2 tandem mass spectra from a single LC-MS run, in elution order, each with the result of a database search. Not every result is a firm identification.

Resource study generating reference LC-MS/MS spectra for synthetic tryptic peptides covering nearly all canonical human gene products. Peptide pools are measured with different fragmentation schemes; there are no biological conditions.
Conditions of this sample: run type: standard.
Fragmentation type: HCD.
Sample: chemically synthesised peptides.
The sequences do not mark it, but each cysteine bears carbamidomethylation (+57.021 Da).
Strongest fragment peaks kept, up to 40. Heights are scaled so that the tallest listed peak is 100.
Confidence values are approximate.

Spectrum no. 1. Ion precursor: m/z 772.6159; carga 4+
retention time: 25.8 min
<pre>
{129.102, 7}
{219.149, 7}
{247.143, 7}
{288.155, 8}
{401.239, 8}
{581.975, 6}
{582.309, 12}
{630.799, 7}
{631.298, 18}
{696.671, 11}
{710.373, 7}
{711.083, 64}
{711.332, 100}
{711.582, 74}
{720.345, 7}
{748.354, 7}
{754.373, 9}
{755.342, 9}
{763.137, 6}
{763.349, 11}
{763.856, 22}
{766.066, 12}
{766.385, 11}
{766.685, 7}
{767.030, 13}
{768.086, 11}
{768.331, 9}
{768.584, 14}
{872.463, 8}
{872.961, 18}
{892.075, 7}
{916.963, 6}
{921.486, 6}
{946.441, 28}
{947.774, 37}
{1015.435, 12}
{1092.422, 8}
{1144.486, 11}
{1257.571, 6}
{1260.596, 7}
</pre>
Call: VFPACTCTCTRPPSEQEGAVGGERPVPK
Probability: 60%
Lower-ranked matches: none
Precursor neutral mass: 3086.434 Da
Interpreted peaks: {"947.774": "y26^3", "711.083": "y26^4", "247.143": "b2", "129.102": "y1-H2O", "1144.486": "b21-H2O^2", "219.149": "a2", "711.332": "y26^4 isotope", "711.582": "y26^4 2nd isotope"}

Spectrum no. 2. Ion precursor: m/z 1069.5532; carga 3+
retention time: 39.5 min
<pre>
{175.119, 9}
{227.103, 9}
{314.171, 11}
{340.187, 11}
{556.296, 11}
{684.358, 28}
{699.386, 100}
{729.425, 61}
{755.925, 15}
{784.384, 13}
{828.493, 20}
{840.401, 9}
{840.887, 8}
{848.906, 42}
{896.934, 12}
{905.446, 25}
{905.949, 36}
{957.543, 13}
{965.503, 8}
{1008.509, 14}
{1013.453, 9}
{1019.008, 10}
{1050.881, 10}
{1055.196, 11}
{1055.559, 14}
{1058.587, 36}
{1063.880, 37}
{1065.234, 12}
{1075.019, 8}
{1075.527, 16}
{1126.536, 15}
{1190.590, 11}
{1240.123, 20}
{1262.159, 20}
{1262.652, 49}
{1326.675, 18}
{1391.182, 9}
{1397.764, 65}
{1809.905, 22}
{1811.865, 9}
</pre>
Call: ALELEGAPAKDQTNEELPEITEVPESIKR
Probability: 90%
Lower-ranked matches: none
Theoretical neutral mass: 3205.6354 Da | Matched intensity: 76% | Precursor neutral mass: 3205.638 Da
Interpreted peaks: {"175.119": "y1", "729.425": "y6", "828.493": "y7", "957.543": "y8", "1058.587": "y9", "1397.764": "y12", "699.386": "y12^2", "755.925": "y13^2", "1262.159": "y22^2", "314.171": "b3", "556.296": "b5", "684.358": "b7", "784.384": "b15^2", "848.906": "b16^2", "1809.905": "b17", "905.446": "b17^2", "840.401": "b16-NH3^2", "896.934": "b17-NH3^2", "1063.880": "p-NH3^3", "227.103": "int(PE)", "340.187": "int(ELP)", "905.949": "b17^2 isotope", "1262.652": "y22^2 isotope"}